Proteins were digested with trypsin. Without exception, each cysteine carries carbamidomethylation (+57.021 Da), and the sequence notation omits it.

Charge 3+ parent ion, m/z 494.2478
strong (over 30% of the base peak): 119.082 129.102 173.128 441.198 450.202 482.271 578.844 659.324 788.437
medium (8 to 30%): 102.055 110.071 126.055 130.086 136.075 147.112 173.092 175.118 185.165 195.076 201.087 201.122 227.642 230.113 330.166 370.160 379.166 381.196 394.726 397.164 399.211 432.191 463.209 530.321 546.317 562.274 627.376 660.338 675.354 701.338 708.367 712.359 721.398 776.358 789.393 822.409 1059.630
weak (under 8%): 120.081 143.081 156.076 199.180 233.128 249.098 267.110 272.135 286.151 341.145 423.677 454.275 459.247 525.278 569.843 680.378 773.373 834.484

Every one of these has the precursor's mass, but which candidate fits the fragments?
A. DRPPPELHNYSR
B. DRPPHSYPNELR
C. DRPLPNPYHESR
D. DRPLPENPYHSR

Chosen: D (DRPLPENPYHSR). Matched b and y ions per candidate: 3 for A, 2 for B, 3 for C and 10 for D.

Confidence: 0.99
Fragment annotation: 175.118 y1 +R, 399.211 y3 +HS, 562.274 y4 +Y, 659.324 y5 +P, 330.166 y5++, 773.373 y6 +N, 272.135 b2 +DR, 482.271 b4 +PL, 708.367 b6 +PE, 822.409 b7 +N, 381.196 y3-H2O, 233.128 b4-NH3++, 454.275 a4, 341.145 int PEN, 102.055 Imm-E, 110.071 Imm-H, 136.075 Imm-Y